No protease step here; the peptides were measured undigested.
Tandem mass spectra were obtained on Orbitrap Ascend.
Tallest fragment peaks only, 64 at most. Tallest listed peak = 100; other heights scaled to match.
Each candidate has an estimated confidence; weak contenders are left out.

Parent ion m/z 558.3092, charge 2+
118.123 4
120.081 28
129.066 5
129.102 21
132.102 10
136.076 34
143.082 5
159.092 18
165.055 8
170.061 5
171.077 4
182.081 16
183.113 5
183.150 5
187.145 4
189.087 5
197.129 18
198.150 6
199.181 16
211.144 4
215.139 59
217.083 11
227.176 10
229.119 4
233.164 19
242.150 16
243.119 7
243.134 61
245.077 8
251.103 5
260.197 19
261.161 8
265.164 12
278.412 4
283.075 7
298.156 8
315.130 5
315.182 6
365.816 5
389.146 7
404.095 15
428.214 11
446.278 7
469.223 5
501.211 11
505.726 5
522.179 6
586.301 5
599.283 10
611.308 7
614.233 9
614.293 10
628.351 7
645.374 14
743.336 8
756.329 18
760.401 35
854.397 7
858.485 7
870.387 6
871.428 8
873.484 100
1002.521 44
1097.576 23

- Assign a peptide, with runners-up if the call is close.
  * IEIDQAWKI	high, 99%

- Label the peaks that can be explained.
  132.102 -> y1, 159.092 -> imm W, 215.139 -> a2, 229.119 -> internal ID, 243.134 -> b2, 260.197 -> y2, 315.130 -> internal DQA, 315.182 -> internal WK, 428.214 -> internal IDQA, 446.278 -> y3, 501.211 -> internal DQAW, 628.351 -> y5-17, 645.374 -> y5, 760.401 -> y6, 873.484 -> y7, 1002.521 -> y8

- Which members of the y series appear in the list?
  y1, y2, y3, y5, y6, y7 and y8.

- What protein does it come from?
  DnaJ homolog subfamily C member 24 (DNAJC24, Q6P3W2), residues 60 to 68.

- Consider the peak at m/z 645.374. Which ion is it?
  The peak at m/z 645.374 is the ion y5, which here means the last 5 residues (QAWKI), charge 1+.

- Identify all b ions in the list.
  b2.